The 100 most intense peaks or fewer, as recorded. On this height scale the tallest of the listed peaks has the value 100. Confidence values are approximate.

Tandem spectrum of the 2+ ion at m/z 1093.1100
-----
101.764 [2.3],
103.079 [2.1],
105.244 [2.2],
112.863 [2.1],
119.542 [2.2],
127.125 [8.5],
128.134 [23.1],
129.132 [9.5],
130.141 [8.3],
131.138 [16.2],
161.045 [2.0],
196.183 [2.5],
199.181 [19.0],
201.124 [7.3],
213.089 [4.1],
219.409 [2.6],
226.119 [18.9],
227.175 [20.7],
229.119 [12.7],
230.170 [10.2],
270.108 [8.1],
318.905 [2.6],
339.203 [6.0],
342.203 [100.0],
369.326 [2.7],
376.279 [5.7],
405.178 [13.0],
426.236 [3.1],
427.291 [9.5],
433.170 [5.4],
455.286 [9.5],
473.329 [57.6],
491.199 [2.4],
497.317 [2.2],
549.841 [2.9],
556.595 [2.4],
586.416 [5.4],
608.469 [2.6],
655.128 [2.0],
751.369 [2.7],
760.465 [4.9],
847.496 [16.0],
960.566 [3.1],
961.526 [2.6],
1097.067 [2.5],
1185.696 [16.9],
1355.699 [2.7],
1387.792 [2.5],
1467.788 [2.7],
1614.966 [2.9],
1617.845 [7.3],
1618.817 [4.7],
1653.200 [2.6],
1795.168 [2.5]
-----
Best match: IIDLIPDGYPQISC(pam)LPK(tmt)
Confidence: near certain, 99%
Alternative assignments: none found
Elemental formula: C98[13C]4H166N21[15N]O28S | Calculated monoisotopic mass: 2184.2067 Da | Protein match: Sodium/potassium-transporting ATPase subunit beta-3 (Atp1b3, P97370) | Position in protein: 178-194 | Taxon: Mus musculus | Observed mass: 2184.205 Da | Residues the ladder does not order: P6-Y9, P10-Q11
Fragment matches:
376.279,y1
473.329,y2
586.416,y3
760.465,y4
847.496,y5
960.566,y6
1185.696,y8
1617.845,y12
227.175,b2
342.203,b3
455.286,b4
199.181,a2
427.291,a4
201.124,internal-IS
213.089,internal-PD
226.119,internal-PQ
229.119,internal-ID
270.108,internal-PDG
339.203,internal-PQI
426.236,internal-PQIS
433.170,internal-PDGY
230.170,tag ion
127.125,tag reporter
128.134,tag reporter
129.132,tag reporter
130.141,tag reporter
131.138,tag reporter

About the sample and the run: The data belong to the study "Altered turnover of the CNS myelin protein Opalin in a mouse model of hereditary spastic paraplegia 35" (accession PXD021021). Derived from Mus musculus. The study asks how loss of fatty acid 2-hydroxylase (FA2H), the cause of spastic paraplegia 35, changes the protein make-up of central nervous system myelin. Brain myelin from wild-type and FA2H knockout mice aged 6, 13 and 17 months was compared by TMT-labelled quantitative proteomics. Sample conditions: material: brain myelin; mixed conditions: wild type and FA2H knockout at 6, 13 and 17 months. The peptides result from digestion with trypsin. Run on LTQ Orbitrap Velos. Peaks come from MaxQuant's processed lists, in which most multiply charged fragments are given as 1+.